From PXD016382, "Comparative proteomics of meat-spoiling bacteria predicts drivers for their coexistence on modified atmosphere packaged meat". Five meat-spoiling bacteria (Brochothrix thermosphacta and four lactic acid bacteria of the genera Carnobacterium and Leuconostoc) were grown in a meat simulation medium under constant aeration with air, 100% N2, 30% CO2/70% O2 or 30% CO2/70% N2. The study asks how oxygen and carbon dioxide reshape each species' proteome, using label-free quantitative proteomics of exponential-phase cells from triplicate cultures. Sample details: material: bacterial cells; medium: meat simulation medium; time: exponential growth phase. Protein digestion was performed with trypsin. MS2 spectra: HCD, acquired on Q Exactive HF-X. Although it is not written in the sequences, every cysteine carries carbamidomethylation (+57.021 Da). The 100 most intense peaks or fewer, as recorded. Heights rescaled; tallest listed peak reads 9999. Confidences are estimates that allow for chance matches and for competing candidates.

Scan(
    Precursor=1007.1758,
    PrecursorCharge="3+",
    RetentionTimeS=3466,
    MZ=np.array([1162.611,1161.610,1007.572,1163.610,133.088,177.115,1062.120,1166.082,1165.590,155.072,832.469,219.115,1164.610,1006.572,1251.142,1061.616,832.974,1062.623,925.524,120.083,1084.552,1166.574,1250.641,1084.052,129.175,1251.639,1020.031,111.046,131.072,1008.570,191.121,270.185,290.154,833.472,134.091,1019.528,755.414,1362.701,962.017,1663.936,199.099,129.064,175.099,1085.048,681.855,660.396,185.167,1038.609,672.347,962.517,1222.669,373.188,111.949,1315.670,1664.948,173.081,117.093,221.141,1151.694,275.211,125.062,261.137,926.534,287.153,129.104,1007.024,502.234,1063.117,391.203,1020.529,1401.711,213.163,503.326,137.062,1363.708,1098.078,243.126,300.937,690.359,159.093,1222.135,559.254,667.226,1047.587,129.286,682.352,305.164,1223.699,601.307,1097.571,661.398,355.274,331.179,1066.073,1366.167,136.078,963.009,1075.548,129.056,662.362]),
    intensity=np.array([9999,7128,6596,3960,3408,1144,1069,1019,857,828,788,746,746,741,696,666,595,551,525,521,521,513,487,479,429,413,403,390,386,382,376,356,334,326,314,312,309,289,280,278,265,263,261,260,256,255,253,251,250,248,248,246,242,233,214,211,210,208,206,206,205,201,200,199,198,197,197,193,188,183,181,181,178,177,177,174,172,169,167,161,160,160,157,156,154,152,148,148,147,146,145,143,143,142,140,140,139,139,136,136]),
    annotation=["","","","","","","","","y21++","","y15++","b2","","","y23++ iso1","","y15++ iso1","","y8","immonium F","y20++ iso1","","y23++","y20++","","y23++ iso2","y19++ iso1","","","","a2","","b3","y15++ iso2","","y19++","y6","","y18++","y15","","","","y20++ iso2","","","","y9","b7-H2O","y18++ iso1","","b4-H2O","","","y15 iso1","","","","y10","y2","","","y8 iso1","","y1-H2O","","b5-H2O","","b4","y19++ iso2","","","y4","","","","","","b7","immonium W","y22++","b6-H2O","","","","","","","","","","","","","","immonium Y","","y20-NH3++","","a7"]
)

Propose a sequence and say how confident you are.
FAATEGLYEDSGDPASWALLGIHDVEKK, 0.99

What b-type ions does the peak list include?
b2, b3, b4 and b7.

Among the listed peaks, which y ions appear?
y2, y4, y6, y8, y9, y10, y15, y18, y19, y20, y21, y22 and y23.

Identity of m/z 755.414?
The peak at m/z 755.414 is the ion y6, which here means the last 6 residues (HDVEKK), charge 1+.